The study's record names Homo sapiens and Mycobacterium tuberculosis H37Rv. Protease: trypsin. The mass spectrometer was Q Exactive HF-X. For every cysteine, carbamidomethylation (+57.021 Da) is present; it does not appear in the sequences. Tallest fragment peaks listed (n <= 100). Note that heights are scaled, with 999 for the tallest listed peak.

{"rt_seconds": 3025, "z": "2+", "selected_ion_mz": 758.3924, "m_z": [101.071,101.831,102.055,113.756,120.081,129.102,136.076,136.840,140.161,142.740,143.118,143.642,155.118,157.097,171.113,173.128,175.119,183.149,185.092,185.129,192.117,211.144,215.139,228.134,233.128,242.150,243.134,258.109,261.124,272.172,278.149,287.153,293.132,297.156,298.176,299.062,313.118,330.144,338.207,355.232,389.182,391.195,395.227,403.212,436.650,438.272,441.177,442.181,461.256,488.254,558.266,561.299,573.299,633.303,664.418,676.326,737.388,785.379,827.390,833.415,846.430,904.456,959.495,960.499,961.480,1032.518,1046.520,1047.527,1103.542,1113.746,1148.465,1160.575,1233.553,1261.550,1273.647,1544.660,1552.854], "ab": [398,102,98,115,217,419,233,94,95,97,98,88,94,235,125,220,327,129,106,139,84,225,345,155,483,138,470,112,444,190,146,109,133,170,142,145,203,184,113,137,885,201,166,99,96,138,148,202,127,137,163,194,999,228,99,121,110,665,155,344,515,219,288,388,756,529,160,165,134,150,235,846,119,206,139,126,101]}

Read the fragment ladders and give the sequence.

A neutral mass of 1514.770 Da follows from the precursor at m/z 758.3924 with charge 2+.

y series from the C-terminal end, starting value H2O + H+ (19.018):
y1 175.119: +156.101 = R
y2 272.172: +97.053 = P
y3 403.212: +131.040 = M
y5 633.303: +230.091 = maybe E + T, or M + V; order not shown
y7 833.415: +200.112 = maybe L/I + S, or T + V; order not shown
y8 904.456: +71.041 = A
y9 961.480: +57.024 = G
y10 1032.518: +71.038 = A
y11 1103.542: +71.024 = A
y12 1160.575: +57.033 = G
y13 1273.647: +113.072 = L/I
Gap from the last y ion to MH+: 242.13 = maybe E + L/I, or K + N; order not shown

What the steps support is [242.13 Da]LGAAGA[200.112 Da][230.091 Da]MPR; they leave the rest open. Any L could be I.

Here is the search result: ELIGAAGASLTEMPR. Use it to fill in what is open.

EL weighs 242.127, for the gap of 242.13.
SL weighs 200.116, for the gap of 200.112.
TE weighs 230.090, for the gap of 230.091.
Its calculated mass is 1514.776 Da, and the precursor gives 1514.770.

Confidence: 99%
Interpreted peaks: 102.055 (a1); 175.119 (y1); 215.139 (a2); 242.150 (internal IGA); 243.134 (b2); 272.172 (y2); 338.207 (b3-18); 355.232 (internal LIGA); 395.227 (b4-18); 403.212 (y3); 633.303 (y5); 833.415 (y7); 904.456 (y8); 961.480 (y9); 1032.518 (y10); 1103.542 (y11); 1160.575 (y12); 1273.647 (y13)
Probable co-eluting peptide: GFQSIHESDM(+15.99)LLLPDPETAR [z=3] - 573.299 (y5); 785.379 (y7); 1148.465 (b10); 1261.550 (b11)